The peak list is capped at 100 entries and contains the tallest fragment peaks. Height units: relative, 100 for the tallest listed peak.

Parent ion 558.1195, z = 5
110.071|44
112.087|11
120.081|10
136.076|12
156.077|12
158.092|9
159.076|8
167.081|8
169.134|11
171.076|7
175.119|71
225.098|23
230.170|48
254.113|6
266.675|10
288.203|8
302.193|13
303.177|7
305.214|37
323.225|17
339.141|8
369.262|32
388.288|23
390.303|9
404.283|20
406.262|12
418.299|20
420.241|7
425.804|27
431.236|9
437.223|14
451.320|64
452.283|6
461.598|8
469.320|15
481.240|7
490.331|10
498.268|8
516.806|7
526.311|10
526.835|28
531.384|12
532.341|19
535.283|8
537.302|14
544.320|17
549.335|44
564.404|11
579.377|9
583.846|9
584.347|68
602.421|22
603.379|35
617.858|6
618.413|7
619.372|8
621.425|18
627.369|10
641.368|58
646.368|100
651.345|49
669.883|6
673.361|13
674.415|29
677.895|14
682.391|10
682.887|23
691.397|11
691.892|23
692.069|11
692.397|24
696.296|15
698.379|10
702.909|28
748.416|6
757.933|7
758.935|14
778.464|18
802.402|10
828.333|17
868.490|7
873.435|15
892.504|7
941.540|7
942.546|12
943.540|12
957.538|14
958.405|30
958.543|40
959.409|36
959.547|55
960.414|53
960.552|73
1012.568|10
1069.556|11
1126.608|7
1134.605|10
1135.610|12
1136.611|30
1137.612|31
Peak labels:
646.368  y8++
175.119  y1
584.347  b5++
641.368  b6++
305.214  cleaved tag
369.262  b1++
526.835  b4++
702.909  y9++
425.804  b2++
692.397  b7++ isotope
682.887  b7-H2O++
691.892  b7++
544.320  y4
469.320  b3++
673.361  y5
691.397  internal K[TMTpro]EE
112.087  imm. R-NH3
802.402  y6
526.311  y4-H2O
431.236  y3
158.092  y1-NH3
619.372  internal GK[TMTpro]E
303.177  y2
748.416  internal GK[TMTpro]EE
617.858  y7++
Potential peptides:
  [TMTpro]-K[TMTpro]LSDDNTIGK[TMTpro]EEIQQR [0.90]
PTMs: a TMTpro tag on the N-terminus, a TMTpro tag on K1 and a TMTpro tag on K10
Elemental formula: C101[13C]21H207N27[15N]6O39
Calculated monoisotopic mass: 2785.5756 Da
Mass error: -5.2 ppm
Source protein: Spectrin alpha chain, non-erythrocytic 1 (SPTAN1, Q13813)
Position in protein: 1829-1844
Organism: Homo sapiens
Neutral mass: 2785.561 Da
Stretches of unproven order: none

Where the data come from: The specimen is from Homo sapiens. Proteolysis: trypsin. Setup: Orbitrap Exploris 480, HCD.